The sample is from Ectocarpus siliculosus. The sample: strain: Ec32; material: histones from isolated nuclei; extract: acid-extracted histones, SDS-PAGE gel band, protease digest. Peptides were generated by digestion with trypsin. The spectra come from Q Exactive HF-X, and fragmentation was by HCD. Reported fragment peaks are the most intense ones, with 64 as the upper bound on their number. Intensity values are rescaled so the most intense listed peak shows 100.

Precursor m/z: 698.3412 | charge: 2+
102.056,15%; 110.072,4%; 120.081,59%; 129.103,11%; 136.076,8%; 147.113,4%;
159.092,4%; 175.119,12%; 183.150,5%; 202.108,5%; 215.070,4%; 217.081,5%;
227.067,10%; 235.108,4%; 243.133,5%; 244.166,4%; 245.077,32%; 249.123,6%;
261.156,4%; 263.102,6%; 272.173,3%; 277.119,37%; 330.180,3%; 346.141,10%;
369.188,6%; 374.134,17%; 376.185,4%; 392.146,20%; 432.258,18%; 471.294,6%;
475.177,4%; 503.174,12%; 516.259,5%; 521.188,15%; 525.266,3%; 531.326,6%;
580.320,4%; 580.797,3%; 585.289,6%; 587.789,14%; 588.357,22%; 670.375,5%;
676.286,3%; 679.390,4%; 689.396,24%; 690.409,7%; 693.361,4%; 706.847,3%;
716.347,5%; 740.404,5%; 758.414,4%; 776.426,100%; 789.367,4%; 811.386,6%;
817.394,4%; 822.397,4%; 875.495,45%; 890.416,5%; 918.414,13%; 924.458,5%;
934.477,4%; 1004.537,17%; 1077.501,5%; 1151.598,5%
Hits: {"EDFEVSTGVGSIR": "secure, 99%"}
PTMs: none | Calculated mass: 1394.6678 Da | Share of listed intensity explained: 67% | Cleavages seen: 8 of 12 | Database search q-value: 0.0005 | Protein's organism: Ectocarpus siliculosus | Cleavage: one end was not made by the enzyme | Order not shown by the fragments: E1-D2, T7-G8, G10-I12
Peaks accounted for: 102.056 [a1] | 120.081 [immonium F] | 175.119 [y1] | 217.081 [a2] | 227.067 [b2-H2O] | 235.108 [internal-DF-CO] | 245.077 [b2] | 249.123 [internal-FE-CO] | 263.102 [internal-DF] | 277.119 [internal-FE] | 374.134 [b3-H2O] | 376.185 [internal-FEV] | 392.146 [b3] | 432.258 [y4] | 503.174 [b4-H2O] | 521.188 [b4] | 531.326 [y5] | 689.396 [y7] | 758.414 [y8-H2O] | 776.426 [y8] | 875.495 [y9] | 1004.537 [y10] | 1151.598 [y11]